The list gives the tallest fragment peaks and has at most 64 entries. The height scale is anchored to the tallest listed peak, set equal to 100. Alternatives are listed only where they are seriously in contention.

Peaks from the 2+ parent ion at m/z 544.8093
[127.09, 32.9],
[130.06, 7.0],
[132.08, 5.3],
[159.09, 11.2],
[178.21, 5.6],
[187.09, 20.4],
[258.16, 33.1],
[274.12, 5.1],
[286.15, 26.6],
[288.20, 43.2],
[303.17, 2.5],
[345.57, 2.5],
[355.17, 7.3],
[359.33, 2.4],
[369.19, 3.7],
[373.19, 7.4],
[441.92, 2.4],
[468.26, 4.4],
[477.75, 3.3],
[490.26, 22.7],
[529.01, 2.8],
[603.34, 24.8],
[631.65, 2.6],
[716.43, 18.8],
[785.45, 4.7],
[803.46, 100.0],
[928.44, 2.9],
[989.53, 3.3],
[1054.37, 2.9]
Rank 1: VWSLISDLR, probability 0.99
Modifications: none; Chemical formula: C50H81N13O14; Error: +1.3 ppm; Bond coverage: 6 of 8; Taxon: Mycolicibacterium smegmatis; Measured neutral mass: 1087.604 Da
Explained peaks:
y7 803.46
y2 288.20
a2 258.16
b2 286.15
y5 603.34
y4 490.26
y6 716.43
imm(W) 159.09
b3 373.19
b3-H2O 355.17
int. WS 274.12
y7-H2O 785.45
b4-H2O 468.26
y8 989.53

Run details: Biological source: Mycolicibacterium smegmatis. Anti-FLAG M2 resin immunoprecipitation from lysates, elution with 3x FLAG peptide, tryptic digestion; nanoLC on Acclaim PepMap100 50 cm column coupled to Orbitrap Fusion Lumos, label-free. The protease here was trypsin. Instrument: Orbitrap Fusion Lumos, HCD.